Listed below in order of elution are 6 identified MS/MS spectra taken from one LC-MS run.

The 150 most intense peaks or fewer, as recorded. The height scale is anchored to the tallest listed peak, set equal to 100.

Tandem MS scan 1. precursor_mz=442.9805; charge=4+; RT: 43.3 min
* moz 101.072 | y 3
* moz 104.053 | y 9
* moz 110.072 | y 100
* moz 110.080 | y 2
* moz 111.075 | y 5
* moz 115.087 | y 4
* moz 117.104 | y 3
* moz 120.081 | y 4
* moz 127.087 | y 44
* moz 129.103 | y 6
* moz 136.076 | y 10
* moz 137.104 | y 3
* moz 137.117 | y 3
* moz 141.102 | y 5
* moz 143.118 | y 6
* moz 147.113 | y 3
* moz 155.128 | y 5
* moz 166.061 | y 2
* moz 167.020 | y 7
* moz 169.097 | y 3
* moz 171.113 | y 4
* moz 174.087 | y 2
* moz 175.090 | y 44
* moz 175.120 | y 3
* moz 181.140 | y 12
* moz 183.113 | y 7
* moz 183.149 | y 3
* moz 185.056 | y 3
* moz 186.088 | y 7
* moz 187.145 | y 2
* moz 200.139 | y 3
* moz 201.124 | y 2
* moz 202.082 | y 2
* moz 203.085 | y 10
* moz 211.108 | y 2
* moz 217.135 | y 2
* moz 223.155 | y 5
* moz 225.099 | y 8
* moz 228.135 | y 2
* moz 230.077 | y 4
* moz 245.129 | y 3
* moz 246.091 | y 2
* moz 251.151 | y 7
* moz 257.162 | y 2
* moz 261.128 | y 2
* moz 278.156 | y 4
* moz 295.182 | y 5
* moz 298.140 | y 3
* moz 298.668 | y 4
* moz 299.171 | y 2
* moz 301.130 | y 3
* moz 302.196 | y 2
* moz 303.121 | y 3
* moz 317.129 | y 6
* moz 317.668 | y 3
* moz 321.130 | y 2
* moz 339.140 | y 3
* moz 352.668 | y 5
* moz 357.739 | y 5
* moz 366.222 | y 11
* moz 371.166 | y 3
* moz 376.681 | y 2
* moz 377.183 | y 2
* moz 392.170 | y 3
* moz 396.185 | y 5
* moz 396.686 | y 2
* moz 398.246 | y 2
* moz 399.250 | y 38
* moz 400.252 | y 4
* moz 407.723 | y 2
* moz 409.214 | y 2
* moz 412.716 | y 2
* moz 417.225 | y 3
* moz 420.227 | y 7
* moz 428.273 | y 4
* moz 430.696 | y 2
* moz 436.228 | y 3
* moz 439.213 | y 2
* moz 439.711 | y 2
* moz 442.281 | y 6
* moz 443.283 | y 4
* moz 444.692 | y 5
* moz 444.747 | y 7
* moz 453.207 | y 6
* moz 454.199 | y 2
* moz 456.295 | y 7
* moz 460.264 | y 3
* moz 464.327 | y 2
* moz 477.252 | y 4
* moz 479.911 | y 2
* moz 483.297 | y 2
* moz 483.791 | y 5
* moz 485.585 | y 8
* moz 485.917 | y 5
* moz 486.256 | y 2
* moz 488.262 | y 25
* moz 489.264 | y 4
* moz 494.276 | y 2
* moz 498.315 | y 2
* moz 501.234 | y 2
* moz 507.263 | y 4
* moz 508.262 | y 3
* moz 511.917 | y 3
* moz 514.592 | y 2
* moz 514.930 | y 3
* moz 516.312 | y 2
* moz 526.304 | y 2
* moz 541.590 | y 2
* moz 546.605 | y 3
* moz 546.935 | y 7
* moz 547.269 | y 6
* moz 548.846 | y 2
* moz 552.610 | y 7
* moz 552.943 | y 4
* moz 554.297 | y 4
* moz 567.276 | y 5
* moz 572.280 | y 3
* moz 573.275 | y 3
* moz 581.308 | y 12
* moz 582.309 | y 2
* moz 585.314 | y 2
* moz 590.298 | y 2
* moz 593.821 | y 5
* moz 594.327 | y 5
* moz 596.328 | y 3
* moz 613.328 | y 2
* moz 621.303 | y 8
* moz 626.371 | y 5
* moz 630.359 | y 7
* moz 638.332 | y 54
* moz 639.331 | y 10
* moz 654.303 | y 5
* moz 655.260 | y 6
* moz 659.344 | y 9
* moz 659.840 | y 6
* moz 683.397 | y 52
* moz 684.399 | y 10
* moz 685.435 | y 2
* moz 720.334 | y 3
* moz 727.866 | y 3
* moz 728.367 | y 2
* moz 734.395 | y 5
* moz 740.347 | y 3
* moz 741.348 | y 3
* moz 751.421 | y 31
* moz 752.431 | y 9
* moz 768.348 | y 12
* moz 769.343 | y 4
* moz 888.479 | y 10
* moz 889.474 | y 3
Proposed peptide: LNSHMNALHLGSQANR[Label:13C(6)] (prob. 99%)
Fragment annotation: 101.072 = imm. Q; 104.053 = imm. M; 110.072 = imm. H; 111.075 = imm. H iso1; 181.140 = y1; 200.139 = a2; 211.108 = b2-NH3; 228.135 = b2; 278.156 = y2-NH3; 295.182 = y2; 298.140 = b3-NH3; 299.171 = int(NAL); 317.129 = int(MNA); 321.130 = int(NSH-H2O); 339.140 = int(NSH); 366.222 = y3; 436.228 = y8-NH3++; 444.747 = y8++; 477.252 = y4-NH3; 485.585 = y13+++; 485.917 = y13+++ iso1; 486.256 = y13+++ iso2; 494.276 = y4; 501.234 = b9-NH3++; 514.592 = y14+++; 514.930 = y14+++ iso1; 552.610 = y15+++; 552.943 = y15+++ iso1; 581.308 = y5; 582.309 = y5 iso1; 585.314 = y11-NH3++; 593.821 = y11++; 594.327 = y11++ iso1; 621.303 = y6-NH3; 638.332 = y6; 639.331 = y6 iso1; 659.344 = y12++; 659.840 = y12++ iso1; 727.866 = y13++; 728.367 = y13++ iso1; 734.395 = y7-NH3; 740.347 = a7; 751.421 = y7; 752.431 = y7 iso1; 768.348 = b7; 888.479 = y8

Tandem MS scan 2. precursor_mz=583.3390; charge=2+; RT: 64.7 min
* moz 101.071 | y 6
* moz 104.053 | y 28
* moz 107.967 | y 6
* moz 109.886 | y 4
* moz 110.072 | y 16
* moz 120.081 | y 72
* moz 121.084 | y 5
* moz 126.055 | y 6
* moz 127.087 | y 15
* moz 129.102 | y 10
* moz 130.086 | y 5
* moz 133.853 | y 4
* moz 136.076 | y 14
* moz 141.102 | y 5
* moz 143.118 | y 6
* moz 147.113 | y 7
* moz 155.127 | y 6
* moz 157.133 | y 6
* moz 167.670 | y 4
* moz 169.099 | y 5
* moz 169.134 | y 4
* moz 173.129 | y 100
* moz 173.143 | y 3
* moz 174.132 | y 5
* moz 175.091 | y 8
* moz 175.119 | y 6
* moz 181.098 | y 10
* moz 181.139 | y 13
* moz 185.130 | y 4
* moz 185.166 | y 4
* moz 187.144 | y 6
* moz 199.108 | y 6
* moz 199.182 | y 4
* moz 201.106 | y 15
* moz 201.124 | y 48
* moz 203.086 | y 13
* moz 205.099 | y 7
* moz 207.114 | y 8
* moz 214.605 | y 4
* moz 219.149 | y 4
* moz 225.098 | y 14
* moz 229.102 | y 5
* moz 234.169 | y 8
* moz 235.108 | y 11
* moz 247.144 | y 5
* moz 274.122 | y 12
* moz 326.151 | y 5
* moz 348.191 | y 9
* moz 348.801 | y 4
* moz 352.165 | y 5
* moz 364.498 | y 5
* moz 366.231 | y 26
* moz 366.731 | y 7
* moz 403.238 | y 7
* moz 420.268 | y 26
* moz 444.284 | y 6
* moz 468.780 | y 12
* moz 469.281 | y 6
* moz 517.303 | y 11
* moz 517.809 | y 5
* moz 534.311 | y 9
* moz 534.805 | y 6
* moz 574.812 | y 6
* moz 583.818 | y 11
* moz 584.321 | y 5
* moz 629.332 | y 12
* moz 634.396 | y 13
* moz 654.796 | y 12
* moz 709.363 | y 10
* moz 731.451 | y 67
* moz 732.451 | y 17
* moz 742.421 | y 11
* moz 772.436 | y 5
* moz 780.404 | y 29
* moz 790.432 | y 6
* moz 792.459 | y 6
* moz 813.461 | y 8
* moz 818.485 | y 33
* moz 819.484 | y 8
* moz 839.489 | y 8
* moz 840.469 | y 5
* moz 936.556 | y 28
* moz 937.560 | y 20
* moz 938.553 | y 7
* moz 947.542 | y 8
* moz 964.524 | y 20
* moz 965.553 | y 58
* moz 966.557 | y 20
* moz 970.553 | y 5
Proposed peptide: TVFSPTLPAAR[Label:13C(6)] (prob. 99%)
Fragment annotation: 120.081 = imm. F; 121.084 = imm. F iso1; 141.102 = int(PA-CO); 169.099 = int(PA); 173.129 = a2; 174.132 = a2 iso1; 181.098 = int(PT-H2O); 181.139 = y1; 199.108 = int(PT); 201.124 = b2; 207.114 = int(FS-CO); 219.149 = int(VF-CO); 235.108 = int(FS); 247.144 = int(VF); 348.191 = b3; 366.231 = y7++; 366.731 = y7++ iso1; 403.238 = y4-NH3; 420.268 = y4; 634.396 = y6; 731.451 = y7; 732.451 = y7 iso1; 818.485 = y8; 819.484 = y8 iso1; 947.542 = y9-H2O; 965.553 = y9; 966.557 = y9 iso1

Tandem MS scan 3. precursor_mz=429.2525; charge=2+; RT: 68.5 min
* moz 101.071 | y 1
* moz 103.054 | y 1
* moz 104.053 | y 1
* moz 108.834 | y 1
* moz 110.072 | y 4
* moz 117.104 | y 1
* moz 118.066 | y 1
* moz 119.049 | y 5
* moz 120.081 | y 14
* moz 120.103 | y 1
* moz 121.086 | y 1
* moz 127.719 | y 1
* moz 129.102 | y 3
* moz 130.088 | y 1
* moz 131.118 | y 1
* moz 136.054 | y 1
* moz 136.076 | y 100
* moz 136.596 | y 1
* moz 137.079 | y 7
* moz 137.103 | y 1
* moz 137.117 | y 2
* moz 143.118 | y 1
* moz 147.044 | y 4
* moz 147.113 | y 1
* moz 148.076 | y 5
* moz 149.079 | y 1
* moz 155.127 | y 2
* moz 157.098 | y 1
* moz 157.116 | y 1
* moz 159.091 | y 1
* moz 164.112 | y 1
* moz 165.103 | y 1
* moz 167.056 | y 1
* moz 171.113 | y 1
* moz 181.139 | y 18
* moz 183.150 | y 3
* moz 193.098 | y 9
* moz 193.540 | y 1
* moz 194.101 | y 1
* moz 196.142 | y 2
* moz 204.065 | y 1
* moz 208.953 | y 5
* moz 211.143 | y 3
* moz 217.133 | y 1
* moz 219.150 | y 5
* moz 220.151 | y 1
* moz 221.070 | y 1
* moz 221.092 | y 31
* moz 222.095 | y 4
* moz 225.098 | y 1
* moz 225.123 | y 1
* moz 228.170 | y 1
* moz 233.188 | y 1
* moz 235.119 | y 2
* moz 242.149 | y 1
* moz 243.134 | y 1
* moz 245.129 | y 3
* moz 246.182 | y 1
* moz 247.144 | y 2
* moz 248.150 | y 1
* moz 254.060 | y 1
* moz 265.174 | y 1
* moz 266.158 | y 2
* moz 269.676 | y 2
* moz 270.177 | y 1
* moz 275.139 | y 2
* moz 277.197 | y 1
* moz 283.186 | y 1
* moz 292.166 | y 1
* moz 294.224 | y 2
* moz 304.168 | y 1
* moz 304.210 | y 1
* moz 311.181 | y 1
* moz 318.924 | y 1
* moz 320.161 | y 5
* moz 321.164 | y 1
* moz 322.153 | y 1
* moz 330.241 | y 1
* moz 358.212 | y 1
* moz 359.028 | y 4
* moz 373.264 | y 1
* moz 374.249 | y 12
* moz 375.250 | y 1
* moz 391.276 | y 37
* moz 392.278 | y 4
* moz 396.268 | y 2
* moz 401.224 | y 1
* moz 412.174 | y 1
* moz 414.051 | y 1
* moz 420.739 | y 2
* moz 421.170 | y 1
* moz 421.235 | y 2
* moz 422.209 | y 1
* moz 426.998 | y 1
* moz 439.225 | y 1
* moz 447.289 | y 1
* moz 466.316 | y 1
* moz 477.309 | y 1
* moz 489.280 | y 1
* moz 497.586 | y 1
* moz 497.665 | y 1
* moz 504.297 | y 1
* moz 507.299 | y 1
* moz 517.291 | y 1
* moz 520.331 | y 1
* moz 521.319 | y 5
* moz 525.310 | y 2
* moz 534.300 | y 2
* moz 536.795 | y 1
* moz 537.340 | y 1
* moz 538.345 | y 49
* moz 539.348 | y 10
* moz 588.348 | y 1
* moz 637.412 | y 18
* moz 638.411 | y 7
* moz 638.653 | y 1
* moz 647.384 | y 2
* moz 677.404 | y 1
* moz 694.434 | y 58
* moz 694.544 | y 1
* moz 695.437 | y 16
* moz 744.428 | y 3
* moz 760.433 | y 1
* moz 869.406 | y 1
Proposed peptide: YGVFPLR[Label:13C(6)] (prob. 99%)
Fragment annotation: 120.081 = imm. F; 121.086 = imm. F iso1; 129.102 = int(GV-CO); 136.076 = imm. Y; 137.079 = imm. Y iso1; 157.098 = int(GV); 164.112 = y1-NH3; 181.139 = y1; 183.150 = int(PL-CO); 193.098 = a2; 194.101 = a2 iso1; 211.143 = int(PL); 217.133 = int(FP-CO); 219.150 = int(VF-CO); 220.151 = int(VF-CO) iso1; 221.092 = b2; 222.095 = b2 iso1; 245.129 = int(FP); 247.144 = int(VF); 269.676 = y4++; 270.177 = y4++ iso1; 277.197 = y2-NH3; 292.166 = a3; 294.224 = y2; 304.168 = int(GVF); 320.161 = b3; 321.164 = b3 iso1; 358.212 = int(FPL); 373.264 = y3-H2O; 374.249 = y3-NH3; 375.250 = y3-NH3 iso1; 391.276 = y3; 392.278 = y3 iso1; 420.739 = prec-NH3++; 520.331 = y4-H2O; 521.319 = y4-NH3; 538.345 = y4; 539.348 = y4 iso1; 637.412 = y5; 638.411 = y5 iso1; 677.404 = y6-NH3; 694.434 = y6; 695.437 = y6 iso1

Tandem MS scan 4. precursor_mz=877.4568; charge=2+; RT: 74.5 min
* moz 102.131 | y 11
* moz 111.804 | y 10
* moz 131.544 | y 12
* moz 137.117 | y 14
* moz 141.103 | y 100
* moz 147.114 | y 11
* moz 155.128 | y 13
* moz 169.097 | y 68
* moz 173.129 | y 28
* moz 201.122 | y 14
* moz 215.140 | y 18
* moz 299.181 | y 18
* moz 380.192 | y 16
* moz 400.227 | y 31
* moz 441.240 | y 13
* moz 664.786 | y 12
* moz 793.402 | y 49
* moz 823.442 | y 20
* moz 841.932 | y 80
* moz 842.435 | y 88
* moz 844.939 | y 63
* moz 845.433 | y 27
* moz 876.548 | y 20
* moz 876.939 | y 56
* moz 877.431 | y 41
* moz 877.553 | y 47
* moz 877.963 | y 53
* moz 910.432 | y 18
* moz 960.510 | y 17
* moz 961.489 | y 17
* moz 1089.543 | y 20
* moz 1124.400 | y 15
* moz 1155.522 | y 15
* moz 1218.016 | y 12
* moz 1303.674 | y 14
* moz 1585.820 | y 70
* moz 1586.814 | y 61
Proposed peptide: APPNATLEHFYLTSGK[Label:13C(6)15N(2)] (prob. 99%)
Fragment annotation: 137.117 = y1-H2O; 141.103 = a2; 155.128 = y1; 169.097 = b2; 215.140 = int(TL); 299.181 = y3; 380.192 = b4; 400.227 = y4; 793.402 = y14++; 823.442 = y7; 841.932 = y15++; 842.435 = y15++ iso1; 960.510 = y8; 1089.543 = y9; 1303.674 = y11; 1585.820 = y14; 1586.814 = y14 iso1

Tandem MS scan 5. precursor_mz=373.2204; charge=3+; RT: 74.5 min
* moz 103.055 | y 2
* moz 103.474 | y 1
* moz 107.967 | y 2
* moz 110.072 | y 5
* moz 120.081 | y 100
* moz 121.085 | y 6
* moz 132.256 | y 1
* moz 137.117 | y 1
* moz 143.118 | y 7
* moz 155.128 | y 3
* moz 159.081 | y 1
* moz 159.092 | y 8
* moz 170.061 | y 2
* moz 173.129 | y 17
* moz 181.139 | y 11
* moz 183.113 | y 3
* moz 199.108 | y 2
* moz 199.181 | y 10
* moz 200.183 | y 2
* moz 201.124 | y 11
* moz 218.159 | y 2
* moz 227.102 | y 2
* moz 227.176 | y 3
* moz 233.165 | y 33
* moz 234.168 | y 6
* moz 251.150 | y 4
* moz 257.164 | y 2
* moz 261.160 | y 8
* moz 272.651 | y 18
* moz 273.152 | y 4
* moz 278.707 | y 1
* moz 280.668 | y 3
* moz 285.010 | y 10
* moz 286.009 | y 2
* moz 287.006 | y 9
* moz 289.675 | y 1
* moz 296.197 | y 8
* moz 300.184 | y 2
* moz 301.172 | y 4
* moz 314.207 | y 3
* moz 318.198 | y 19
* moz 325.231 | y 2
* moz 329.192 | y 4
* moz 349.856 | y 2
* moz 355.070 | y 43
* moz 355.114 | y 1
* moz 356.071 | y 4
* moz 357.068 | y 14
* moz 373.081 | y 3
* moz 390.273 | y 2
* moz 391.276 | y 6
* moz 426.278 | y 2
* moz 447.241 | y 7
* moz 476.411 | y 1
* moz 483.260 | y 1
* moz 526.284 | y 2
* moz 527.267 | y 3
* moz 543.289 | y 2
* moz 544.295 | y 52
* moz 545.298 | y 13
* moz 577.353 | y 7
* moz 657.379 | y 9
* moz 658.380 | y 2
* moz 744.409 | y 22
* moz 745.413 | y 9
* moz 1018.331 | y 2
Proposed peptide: FLLSLPEHR[Label:13C(6)] (prob. 99%)
Fragment annotation: 110.072 = imm. H; 120.081 = imm. F; 121.085 = imm. F iso1; 173.129 = int(LS-CO); 181.139 = y1; 183.113 = int(LS-H2O); 199.108 = int(PE-CO); 199.181 = int(LL-CO); 200.183 = int(LL-CO) iso1; 201.124 = int(LS); 227.102 = int(PE); 227.176 = int(LL); 233.165 = a2; 234.168 = a2 iso1; 261.160 = b2; 272.651 = y4++; 273.152 = y4++ iso1; 296.197 = int(LLS-H2O); 301.172 = y2-NH3; 314.207 = int(LLS); 318.198 = y2; 329.192 = y5++; 447.241 = y3; 526.284 = y4-H2O; 527.267 = y4-NH3; 544.295 = y4; 545.298 = y4 iso1; 657.379 = y5; 658.380 = y5 iso1; 744.409 = y6; 745.413 = y6 iso1

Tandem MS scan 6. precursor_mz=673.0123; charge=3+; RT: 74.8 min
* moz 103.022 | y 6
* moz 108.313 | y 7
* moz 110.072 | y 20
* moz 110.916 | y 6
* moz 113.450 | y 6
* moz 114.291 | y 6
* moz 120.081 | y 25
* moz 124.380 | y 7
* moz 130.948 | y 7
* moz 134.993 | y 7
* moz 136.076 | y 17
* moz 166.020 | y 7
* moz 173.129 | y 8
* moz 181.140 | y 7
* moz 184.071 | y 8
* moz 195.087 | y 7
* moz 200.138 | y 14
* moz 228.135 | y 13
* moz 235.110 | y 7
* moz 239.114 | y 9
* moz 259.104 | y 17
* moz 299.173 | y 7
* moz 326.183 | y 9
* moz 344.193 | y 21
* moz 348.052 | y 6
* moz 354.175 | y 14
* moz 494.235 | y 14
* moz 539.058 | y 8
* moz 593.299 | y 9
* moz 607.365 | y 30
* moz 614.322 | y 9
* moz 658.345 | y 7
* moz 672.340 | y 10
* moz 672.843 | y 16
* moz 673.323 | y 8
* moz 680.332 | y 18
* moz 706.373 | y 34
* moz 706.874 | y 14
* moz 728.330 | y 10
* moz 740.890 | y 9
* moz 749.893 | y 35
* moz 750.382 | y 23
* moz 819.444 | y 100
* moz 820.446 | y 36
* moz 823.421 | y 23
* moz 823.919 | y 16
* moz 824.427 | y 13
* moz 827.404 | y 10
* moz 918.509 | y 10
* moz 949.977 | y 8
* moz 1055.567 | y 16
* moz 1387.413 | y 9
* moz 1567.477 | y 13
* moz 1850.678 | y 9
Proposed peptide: GSGGLFSPSTAHVPDGALGQR[Label:13C(6)] (prob. 99%)
Fragment annotation: 110.072 = imm. H; 120.081 = imm. F; 181.140 = y1; 184.071 = b3-H2O; 228.135 = int(GGL); 235.110 = int(FS); 259.104 = b4; 299.173 = int(LGQ); 354.175 = b5-H2O; 494.235 = int(PSTAH); 607.365 = y6; 614.322 = y12++; 706.373 = y14++; 706.874 = y14++ iso1; 740.890 = y15-H2O++; 749.893 = y15++; 819.444 = y8; 820.446 = y8 iso1; 823.421 = y16++; 823.919 = y16++ iso1; 824.427 = y16++ iso2; 918.509 = y9; 1055.567 = y10

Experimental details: The biological source of the sample is Homo sapiens. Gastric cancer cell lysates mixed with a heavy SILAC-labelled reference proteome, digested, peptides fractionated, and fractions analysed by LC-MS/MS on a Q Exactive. Sample details: strain: SNU-1; material: cells; health: stomach cancer; fraction: fraction 7. The digest was prepared with trypsin. Run on Q Exactive, fragmented with HCD.